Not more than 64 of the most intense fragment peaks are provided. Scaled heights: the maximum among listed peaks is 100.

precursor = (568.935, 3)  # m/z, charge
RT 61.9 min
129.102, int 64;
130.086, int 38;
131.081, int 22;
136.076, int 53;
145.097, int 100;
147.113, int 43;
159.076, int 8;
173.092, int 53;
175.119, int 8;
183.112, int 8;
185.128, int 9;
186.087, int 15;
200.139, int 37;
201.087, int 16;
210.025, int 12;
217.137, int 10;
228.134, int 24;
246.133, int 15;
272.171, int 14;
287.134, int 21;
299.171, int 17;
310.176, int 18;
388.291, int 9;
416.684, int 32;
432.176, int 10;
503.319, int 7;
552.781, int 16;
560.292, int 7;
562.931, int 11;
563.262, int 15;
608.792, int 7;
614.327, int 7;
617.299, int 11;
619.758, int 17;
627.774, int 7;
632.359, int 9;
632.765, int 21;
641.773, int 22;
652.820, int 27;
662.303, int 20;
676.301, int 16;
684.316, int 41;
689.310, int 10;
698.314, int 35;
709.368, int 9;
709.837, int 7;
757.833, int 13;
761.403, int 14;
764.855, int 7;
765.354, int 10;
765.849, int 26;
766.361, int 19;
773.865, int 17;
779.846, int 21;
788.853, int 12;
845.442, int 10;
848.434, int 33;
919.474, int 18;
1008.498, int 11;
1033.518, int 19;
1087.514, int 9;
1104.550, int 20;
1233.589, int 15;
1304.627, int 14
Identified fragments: 147.11 y1 +K | 310.18 y2 +Y | 773.87 y12++ | 159.08 b2 +SA | 416.68 b7++ | 641.77 b11++ | 698.31 b12++ +I | 779.85 b13++ +Y | 129.10 y1-H2O | 130.09 y1-NH3 | 764.86 y12-H2O++ | 765.35 y12-NH3++ | 632.77 b11-H2O++ | 689.31 b12-H2O++ | 131.08 a2 | 562.93 precursor-H2O+++ | 563.26 precursor-NH3+++ | 136.08 imm Y
Hits:
1. SALQHEKEGYTIYK and a calcium ion in place of two protons (+37.947 Da), position not fixed by the fragments 0.40
Measured neutral mass: 1703.783 Da

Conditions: Species in the dataset: Homo sapiens and Mus musculus. Protease used: trypsin. Data were collected on Q Exactive.